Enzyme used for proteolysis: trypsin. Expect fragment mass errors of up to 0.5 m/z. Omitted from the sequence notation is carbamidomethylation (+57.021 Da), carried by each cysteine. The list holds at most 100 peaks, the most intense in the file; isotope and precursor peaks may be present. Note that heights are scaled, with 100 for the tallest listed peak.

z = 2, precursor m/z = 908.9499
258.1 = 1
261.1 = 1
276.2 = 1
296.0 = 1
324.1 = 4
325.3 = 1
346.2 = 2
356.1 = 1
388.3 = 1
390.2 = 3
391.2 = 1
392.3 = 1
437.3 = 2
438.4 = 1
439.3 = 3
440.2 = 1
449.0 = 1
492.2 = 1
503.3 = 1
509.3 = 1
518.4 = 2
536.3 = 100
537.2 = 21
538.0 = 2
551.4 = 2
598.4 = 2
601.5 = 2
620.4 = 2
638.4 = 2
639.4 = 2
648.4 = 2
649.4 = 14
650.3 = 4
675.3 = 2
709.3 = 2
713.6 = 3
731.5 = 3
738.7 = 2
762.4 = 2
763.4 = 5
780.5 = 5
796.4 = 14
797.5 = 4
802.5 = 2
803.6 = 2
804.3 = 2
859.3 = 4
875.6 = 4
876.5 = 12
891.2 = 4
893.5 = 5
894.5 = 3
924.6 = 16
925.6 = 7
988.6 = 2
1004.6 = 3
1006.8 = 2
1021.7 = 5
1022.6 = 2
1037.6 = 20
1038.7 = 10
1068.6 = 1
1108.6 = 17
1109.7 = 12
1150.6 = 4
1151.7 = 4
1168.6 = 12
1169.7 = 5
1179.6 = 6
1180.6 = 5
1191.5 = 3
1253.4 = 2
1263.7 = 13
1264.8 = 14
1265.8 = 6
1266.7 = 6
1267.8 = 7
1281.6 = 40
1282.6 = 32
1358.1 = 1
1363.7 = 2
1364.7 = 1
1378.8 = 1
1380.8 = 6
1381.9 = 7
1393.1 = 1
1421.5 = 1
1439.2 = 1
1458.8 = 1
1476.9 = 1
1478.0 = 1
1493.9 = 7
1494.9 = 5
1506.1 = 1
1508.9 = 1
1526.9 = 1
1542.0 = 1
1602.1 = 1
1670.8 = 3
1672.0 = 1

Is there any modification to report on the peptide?
No reportable modification.

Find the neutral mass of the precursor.
1815.885 Da, the result of (m/z minus 1.00728) times 2.

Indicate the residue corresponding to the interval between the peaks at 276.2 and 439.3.
The gap is 163.1, which matches tyrosine (Y), residue mass 163.1.

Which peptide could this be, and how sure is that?
YCINSAAIQFIPYEK (99%)

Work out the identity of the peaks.
276.2 (y(2)), 439.3 (y(3)), 536.3 (y(4)), 649.4 (y(5)), 796.4 (y(6)), 924.6 (y(7)), 1037.6 (y(8)), 1108.6 (y(9)), 1179.6 (y(10)), 1380.8 (y(12)), 1493.9 (y(13)), 324.1 (b(2)), 437.3 (b(3)), 551.4 (b(4)), 780.5 (b(7)), 893.5 (b(8)), 1168.6 (b(10)), 1281.6 (b(11)), 1670.8 (b(14)), 518.4 (y(4)-H2O), 1363.7 (y(12)-NH3), 762.4 (b(7)-H2O), 763.4 (b(7)-NH3), 875.6 (b(8)-H2O), 876.5 (b(8)-NH3), 1004.6 (b(9)-NH3), 1150.6 (b(10)-H2O), 1151.7 (b(10)-NH3), 1263.7 (b(11)-H2O), 1264.8 (b(11)-NH3), 440.2 (y(3) isotope), 537.2 (y(4) isotope), 650.3 (y(5) isotope), 797.5 (y(6) isotope), 894.5 (b(8) isotope), 925.6 (y(7) isotope), 1038.7 (y(8) isotope), 1109.7 (y(9) isotope), 1169.7 (b(10) isotope), 1180.6 (y(10) isotope), 1265.8 (b(11)-NH3 isotope), 1282.6 (b(11) isotope), 1364.7 (y(12)-NH3 isotope), 1494.9 (y(13) isotope), 1672.0 (b(14) isotope)

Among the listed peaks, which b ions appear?
b2, b3, b4, b7, b8, b10, b11 and b14.

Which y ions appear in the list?
y2, y3, y4, y5, y6, y7, y8, y9, y10, y12 and y13.

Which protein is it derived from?
Peptide methionine sulfoxide reductase MsrB (msrB, A6QGX4), residues 113 to 127.

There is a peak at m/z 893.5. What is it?
The signal at m/z 893.5 is annotated b(8): the first 8 residues (YCINSAAI), charge 1+.